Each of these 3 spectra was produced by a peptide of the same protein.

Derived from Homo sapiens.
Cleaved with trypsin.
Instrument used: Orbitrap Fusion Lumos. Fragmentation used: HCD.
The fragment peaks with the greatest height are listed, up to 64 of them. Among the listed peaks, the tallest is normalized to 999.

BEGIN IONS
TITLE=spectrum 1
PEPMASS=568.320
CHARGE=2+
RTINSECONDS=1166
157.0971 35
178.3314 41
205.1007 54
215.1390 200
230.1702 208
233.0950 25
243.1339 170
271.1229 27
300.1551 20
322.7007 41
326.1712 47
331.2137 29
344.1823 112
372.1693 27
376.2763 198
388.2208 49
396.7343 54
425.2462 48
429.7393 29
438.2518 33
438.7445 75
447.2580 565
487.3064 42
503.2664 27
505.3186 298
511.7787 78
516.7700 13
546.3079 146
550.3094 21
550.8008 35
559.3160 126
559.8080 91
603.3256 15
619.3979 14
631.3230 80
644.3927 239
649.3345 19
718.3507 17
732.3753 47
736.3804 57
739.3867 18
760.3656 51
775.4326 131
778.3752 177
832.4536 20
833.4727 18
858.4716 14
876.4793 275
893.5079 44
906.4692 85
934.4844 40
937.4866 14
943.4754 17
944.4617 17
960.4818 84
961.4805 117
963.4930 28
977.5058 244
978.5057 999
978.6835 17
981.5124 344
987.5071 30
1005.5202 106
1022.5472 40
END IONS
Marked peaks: 447.26 is y(5)++ | 505.32 is y(2) | 876.48 is y(5)-NH3 | 644.39 is y(3)-NH3 | 230.17 is tag ion | 215.14 is a(2) | 376.28 is y(1) | 243.13 is b(2) | 775.43 is y(4)-NH3 | 559.32 is precursor-H2O++ | 344.18 is b(3) | 1005.52 is y(6)-NH3 | 559.81 is precursor-NH3++ | 631.32 is b(5) | 511.78 is y(6)++ | 438.74 is y(5)-NH3++ | 205.10 is internal TM-CO | 396.73 is y(4)++ | 760.37 is b(6) | 388.22 is y(4)-NH3++ | 326.17 is b(3)-H2O | 732.38 is a(6) | 893.51 is y(5) | 487.31 is y(2)-H2O | 1022.55 is y(6) | 438.25 is y(5)-H2O++ | 372.17 is b(6)-NH3++ | 503.27 is y(6)-NH3++ | 233.10 is internal TM | 603.33 is a(5)
Interpretation: IETMREK[TMT6plex] 95%

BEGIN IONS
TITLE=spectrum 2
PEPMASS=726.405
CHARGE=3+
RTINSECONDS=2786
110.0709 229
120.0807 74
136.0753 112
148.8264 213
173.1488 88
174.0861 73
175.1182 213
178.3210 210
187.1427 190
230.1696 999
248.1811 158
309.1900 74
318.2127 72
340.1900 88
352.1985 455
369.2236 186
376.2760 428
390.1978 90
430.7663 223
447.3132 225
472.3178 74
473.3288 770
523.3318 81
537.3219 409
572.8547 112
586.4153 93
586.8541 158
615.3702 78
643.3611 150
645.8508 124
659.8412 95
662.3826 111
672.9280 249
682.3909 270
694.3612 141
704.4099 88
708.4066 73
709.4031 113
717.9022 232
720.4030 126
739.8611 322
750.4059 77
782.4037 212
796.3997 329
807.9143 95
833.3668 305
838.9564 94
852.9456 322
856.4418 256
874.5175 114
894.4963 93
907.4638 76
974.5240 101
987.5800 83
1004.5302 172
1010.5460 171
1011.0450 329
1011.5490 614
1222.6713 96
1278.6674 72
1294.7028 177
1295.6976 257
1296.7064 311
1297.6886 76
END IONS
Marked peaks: 230.17 is tag ion | 473.33 is y(2) | 376.28 is y(1) | 796.40 is b(10)++ | 852.95 is b(11)++ | 739.86 is b(9)++ | 833.37 is b(5) | 672.93 is y(8)++ | 720.40 is precursor-H2O+++ | 659.84 is b(8)++ | 894.50 is y(12)++ | 586.42 is y(3) | 390.20 is b(1) | 987.58 is y(7)
Interpretation: [TMT6plex]-C[Carbamidomethyl]QAEDK[TMT6plex]GAC[Carbamidomethyl]LLPK[TMT6plex] 99%

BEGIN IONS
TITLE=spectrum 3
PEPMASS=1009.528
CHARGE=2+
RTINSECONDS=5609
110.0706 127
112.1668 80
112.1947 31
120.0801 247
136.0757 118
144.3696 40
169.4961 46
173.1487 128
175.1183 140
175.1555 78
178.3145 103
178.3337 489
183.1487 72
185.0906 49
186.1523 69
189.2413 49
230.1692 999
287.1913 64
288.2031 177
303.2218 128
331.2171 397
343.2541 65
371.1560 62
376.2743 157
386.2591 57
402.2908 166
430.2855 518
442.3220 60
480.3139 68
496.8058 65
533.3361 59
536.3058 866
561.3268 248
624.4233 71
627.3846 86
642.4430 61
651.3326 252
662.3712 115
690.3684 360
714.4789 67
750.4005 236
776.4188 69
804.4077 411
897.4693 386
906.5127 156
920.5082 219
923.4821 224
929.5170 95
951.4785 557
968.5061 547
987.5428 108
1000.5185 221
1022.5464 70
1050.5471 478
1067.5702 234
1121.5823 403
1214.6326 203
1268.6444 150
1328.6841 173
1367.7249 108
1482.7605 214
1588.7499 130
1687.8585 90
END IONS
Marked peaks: 230.17 is tag ion | 536.31 is y(2) | 951.48 is b(6) | 968.51 is y(6) | 430.29 is b(2) | 1050.55 is b(7) | 804.41 is b(5) | 1121.58 is b(8) | 331.22 is b(1) | 897.47 is y(5) | 690.37 is b(4) | 651.33 is y(3) | 561.33 is b(3) | 120.08 is imm. F | 750.40 is y(4) | 1067.57 is y(7) | 923.48 is a(6) | 1000.52 is precursor-H2O++ | 920.51 is b(12)++ | 1482.76 is b(11) | 1214.63 is y(8) | 1328.68 is y(9) | 402.29 is a(2) | 1268.64 is b(9) | 303.22 is a(1) | 662.37 is a(4) | 1367.72 is b(10) | 1022.55 is a(7) | 776.42 is a(5) | 533.34 is a(3)
Interpretation: [TMT6plex]-TVMENFVAFVDK[TMT6plex]C[Carbamidomethyl] 99%

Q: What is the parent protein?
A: Albumin (ALB, P02769, Bos taurus).

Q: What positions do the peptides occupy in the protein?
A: CQAEDKGACLLPK (192-204), IETMREK (205-211), TVMENFVAFVDKC (569-581).

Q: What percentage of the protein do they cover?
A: The coverage comes to 33 of 607 residues, or 5%.